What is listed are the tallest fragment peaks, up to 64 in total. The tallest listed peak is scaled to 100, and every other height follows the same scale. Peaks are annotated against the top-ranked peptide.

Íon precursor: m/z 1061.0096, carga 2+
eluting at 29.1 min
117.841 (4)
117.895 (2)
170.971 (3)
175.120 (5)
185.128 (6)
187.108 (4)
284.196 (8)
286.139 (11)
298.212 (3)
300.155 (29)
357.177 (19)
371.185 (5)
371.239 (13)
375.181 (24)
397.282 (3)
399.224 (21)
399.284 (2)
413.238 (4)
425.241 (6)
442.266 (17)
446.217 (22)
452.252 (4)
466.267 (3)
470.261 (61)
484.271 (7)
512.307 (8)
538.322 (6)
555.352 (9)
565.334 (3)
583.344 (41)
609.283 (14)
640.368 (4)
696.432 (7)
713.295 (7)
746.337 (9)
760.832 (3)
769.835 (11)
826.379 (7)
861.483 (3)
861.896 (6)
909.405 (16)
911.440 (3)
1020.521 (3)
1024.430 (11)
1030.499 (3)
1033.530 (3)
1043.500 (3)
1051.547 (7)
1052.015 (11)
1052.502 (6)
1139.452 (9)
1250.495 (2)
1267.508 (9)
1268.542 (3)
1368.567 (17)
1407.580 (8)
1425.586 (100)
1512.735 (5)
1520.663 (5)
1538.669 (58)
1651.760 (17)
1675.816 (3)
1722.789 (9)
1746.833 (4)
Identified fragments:
- 175.12: y1
- 185.13: b2
- 284.20: internal-VAI
- 286.14: internal-ADV
- 298.21: internal-AII
- 300.16: b3
- 357.18: internal-ADVA
- 375.18: y3
- 397.28: internal-VAII
- 399.22: b4
- 442.27: a5
- 446.22: y4
- 452.25: b5-H2O
- 470.26: b5
- 555.35: a6
- 565.33: b6-H2O
- 583.34: b6
- 609.28: y5
- 696.43: b7
- 713.30: y12²⁺
- 746.34: y6
- 760.83: y13-H2O²⁺
- 769.84: y13²⁺
- 826.38: y14²⁺
- 861.90: y15²⁺
- 909.41: y7
- 911.44: y16²⁺
- 1024.43: y8
- 1052.02: parent-H2O²⁺
- 1052.50: parent-NH3²⁺
- 1139.45: y9
- 1250.50: y10-NH3
- 1267.51: y10
- 1368.57: y11
- 1407.58: y12-H2O
- 1425.59: y12
- 1512.74: b14
- 1520.66: y13-H2O
- 1538.67: y13
- 1651.76: y14
- 1675.82: b15
- 1722.79: y15
- 1746.83: b16
Sequences that fit:
* LADVAIIGTQDDYHYAPCR	near certain, 99%
PTMs: none; Elemental formula: C93H141N25O30S; Calculated mass: 2119.9997 Da; Mass error: +2.3 ppm; Matched intensity: 87%; Bond coverage: 16 of 18; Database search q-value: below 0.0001; Protein match: Oxidoreductase domain protein (Amuc_2166, B2UPU5); Protein positions: 75-93; Precursor neutral mass: 2120.005 Da; Residues the ladder does not order: L1-A2, P17-C18

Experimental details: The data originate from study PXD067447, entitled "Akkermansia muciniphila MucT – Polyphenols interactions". Derived from Akkermansia muciniphila ATCC BAA-835. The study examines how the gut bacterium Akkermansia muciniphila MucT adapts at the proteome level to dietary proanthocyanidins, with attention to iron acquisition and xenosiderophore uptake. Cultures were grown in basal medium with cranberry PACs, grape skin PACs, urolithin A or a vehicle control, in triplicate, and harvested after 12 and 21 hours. Sample conditions: strain: MucT (ATCC BAA-835); material: cells; medium: basal medium; treatment: vehicle control; time: 12 h. Proteins were proteolysed with trypsin. Precursors were fragmented using HCD; instrument: Orbitrap Exploris 480.